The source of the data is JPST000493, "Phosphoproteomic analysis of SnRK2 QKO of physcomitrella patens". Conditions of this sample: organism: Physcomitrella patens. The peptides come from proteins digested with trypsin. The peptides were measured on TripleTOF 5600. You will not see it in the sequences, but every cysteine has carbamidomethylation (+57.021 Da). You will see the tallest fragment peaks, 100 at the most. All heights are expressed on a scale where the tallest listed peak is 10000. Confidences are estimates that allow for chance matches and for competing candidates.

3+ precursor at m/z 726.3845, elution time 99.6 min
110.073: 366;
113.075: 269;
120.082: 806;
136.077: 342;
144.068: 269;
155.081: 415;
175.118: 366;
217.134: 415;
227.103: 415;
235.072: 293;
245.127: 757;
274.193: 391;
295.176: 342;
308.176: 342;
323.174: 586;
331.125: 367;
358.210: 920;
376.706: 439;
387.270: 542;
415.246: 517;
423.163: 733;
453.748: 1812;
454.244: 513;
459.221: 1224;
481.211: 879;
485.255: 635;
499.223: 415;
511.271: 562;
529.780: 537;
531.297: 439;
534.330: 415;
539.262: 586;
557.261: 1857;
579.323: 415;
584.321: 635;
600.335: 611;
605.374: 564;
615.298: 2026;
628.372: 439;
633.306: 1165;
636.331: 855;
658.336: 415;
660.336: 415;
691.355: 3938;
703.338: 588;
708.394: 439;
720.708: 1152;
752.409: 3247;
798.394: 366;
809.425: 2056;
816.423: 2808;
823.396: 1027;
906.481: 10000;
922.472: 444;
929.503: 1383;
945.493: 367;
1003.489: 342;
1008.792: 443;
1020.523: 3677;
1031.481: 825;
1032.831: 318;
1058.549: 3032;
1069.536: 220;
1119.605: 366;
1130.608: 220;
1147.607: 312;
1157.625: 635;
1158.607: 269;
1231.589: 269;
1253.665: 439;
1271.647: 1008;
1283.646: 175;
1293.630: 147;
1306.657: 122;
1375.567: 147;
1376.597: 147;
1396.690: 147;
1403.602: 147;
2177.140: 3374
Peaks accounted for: 175.118 y1 +R | 485.255 y3 +FY | 584.321 y4 +V | 752.409 y6 +PA | 376.706 y6^2 | 809.425 y7 +G | 906.481 y8 +P | 453.748 y8^2 | 1020.523 y9 +N | 1119.605 y10 +V | 331.125 b4 | 459.221 b5 +K | 703.338 b7 +PF | 816.423 b8 +I | 929.503 b9 +L | 1058.549 b10 +E | 529.780 b10^2 | 1157.625 b11 +V | 579.323 b11^2 | 1271.647 b12 +N | 636.331 b12^2 | 1003.489 y9-NH3 | 1231.589 y11-NH3 | 1253.665 b12-H2O | 720.708 precursor-NH3^3 | 2177.140 precursor | 155.081 internal-PG | 217.134 internal-PF-CO | 245.127 internal-PF | 323.174 internal-PGPA | 358.210 internal-PFI | 600.335 internal-PFILE | 120.082 immonium F | 136.077 immonium Y
Top hit: ASDGKPFILEVNPGPAVFYR
Confidence in the match: very high, 99%
Close rivals: none close
Formula: C102H153N25O28
Calculated monoisotopic mass: 2176.1317 Da
Explained intensity: 65%
Bonds covered: 13 of 19
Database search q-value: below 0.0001
Measured neutral mass: 2176.132 Da
Stretches of unproven order: A1-G4, P6-F7, P15-A16, F18-Y19